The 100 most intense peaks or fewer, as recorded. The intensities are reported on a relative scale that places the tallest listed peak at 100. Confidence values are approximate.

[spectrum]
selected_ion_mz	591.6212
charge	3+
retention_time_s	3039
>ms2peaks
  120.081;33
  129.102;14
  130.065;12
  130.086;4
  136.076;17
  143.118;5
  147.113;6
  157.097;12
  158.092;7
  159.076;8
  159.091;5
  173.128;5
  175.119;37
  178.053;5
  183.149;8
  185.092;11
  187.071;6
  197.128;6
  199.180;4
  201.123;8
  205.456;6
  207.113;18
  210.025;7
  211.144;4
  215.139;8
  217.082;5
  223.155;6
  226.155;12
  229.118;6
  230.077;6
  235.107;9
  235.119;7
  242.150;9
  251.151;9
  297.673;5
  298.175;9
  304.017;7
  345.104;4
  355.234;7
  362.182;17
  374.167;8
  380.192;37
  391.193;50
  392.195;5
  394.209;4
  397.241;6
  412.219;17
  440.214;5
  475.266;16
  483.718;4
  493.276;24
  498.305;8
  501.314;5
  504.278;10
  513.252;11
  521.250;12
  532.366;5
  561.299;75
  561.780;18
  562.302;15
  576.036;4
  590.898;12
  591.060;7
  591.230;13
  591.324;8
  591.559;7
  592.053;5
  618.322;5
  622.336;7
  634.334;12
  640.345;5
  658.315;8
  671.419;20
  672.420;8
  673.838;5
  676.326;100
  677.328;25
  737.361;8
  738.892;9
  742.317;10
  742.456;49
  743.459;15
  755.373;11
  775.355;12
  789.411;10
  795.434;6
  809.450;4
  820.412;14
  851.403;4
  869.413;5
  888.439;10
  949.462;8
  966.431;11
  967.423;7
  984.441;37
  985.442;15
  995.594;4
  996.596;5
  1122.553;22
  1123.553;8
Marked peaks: 175.119 is y1 +R, 391.193 is y3 +SE, 504.278 is y4 +I, 561.299 is y5 +G, 676.326 is y6 +N(+0.98), 789.411 is y7 +L, 380.192 is b3 +ELH, 493.276 is b4 +I, 640.345 is b5 +F, 755.373 is b6 +D, 869.413 is b7 +N, 984.441 is b8 +D, 158.092 is y1-NH3, 374.167 is y3-NH3, 658.315 is y6-H2O, 362.182 is b3-H2O, 475.266 is b4-H2O, 622.336 is b5-H2O, 737.361 is b6-H2O, 851.403 is b7-H2O, 966.431 is b8-H2O, 967.423 is b8-NH3, 483.718 is b8-H2O(2+), 215.139 is a2, 173.128 is internal IS-CO, 201.123 is internal IS, 217.082 is internal SE, 223.155 is internal LH-CO, 229.118 is internal DL, 230.077 is internal DN, 251.151 is internal LH, 345.104 is internal DND, 120.081 is imm. F, 392.195 is y3 13C, 562.302 is y5 13C, 677.328 is y6 13C, 985.442 is b8 13C
First choice: ELHIFDNDLN(+0.98)GISER
Confidence: near certain
PTMs: deamidation on N10; Theoretical neutral mass: 1771.8377 Da; Matched intensity: 52%; Bonds covered: 11 of 14; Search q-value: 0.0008; Observed mass: 1771.842 Da; Stretches of unproven order: E1-H3, S13-E14

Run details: The specimen is from Homo sapiens. The sample: material: oocyte (single cell); time: metaphase II; treatment: in vitro maturation. Protease used: trypsin. Spectra were recorded on Q Exactive HF using HCD fragmentation.